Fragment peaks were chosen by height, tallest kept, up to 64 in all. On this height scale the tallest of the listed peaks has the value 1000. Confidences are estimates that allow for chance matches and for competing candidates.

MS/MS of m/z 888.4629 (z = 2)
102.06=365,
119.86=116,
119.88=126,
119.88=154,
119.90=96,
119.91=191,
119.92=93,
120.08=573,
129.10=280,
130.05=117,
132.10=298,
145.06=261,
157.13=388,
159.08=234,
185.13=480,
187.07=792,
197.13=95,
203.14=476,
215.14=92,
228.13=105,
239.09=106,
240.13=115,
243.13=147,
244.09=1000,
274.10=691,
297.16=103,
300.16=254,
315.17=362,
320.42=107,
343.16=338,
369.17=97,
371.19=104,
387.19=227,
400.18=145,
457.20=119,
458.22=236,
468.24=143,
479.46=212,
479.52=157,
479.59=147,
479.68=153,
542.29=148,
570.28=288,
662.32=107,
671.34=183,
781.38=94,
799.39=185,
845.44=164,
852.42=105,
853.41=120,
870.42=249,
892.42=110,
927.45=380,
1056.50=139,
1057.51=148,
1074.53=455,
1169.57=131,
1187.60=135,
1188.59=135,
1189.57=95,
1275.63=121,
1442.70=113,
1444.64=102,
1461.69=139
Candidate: DAGVGGLTQAGFLSGELAL - 99%
Modified residues: none
Elemental formula: C78H126N20O27
Monoisotopic mass: 1774.9101 Da
Intensity explained: 72%
Backbone bonds with an ion: 14 of 18
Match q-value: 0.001
Protein match: Transcription factor E2-alpha (TCF3, P15923)
Precursor neutral mass: 1774.911 Da
Specificity: one end was not made by the enzyme
Order taken from the database: D1-A2, S14-L17
Matched peaks:
| m/z | ion |
|---|---|
| 244.09 | b3 |
| 187.07 | b2 |
| 274.10 | int(SGE) |
| 120.08 | imm. F |
| 185.13 | y2-H2O |
| 203.14 | y2 |
| 1074.53 | b12 |
| 927.45 | b11 |
| 102.06 | imm. E |
| 315.17 | a4 |
| 343.16 | b4 |
| 132.10 | y1 |
| 570.28 | b7 |
| 145.06 | int(SG) |
| 300.16 | int(GEL) |
| 870.42 | b10 |
| 159.08 | a2 |
| 387.19 | int(LSGE) |
| 799.39 | b9 |
| 671.34 | b8 |
| 542.29 | a7 |
| 1057.51 | b12-NH3 |
| 243.13 | int(EL) |
| 400.18 | b5 |
| 1056.50 | b12-H2O |
| 1188.59 | b13 13C |
| 1187.60 | b13 |
| 1169.57 | b13-H2O |
| 853.41 | b10-NH3 |
| 457.20 | b6 |
| 1442.70 | b16-H2O |
| 228.13 | int(AGV) |
| 852.42 | b10-H2O |
| 371.19 | int(GELA) |
| 197.13 | int(LT-H2O) |
| 781.38 | b9-H2O |
| 215.14 | int(LT) |

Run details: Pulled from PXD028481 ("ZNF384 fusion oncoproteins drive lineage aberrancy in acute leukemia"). organism=Homo sapiens. Enzymatic digestion was performed using trypsin. Instrument and fragmentation method: Q Exactive, HCD.